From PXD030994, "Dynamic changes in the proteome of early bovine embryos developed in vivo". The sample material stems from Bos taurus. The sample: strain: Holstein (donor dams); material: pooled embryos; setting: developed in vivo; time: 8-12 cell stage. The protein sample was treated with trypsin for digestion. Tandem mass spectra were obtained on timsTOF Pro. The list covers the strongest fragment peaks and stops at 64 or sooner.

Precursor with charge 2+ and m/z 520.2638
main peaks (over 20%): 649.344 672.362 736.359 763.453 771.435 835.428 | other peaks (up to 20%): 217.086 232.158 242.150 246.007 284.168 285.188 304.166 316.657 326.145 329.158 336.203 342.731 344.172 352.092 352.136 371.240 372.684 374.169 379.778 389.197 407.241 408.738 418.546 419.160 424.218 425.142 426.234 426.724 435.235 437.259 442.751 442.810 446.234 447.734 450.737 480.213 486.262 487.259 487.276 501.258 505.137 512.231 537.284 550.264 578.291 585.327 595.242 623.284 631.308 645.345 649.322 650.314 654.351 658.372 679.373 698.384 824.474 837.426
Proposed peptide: GFVSVDM(ox)IR, probability 99%
Modifications: oxidation on M7
Formula: C45H74N12O14S
Precursor error: -3.6 ppm
Explained intensity: 50%
Bonds covered: 5 of 8
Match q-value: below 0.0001
Observed mass: 1038.513 Da
Peak labels: 435.24 y_3; 550.26 y_4; 649.34 y_5; 736.36 y_6; 835.43 y_7; 304.17 b_3; 371.24 y_3-CH4SO; 486.26 y_4-CH4SO; 316.66 y_5-NH3++; 672.36 y_6-CH4SO; 771.44 y_7-CH4SO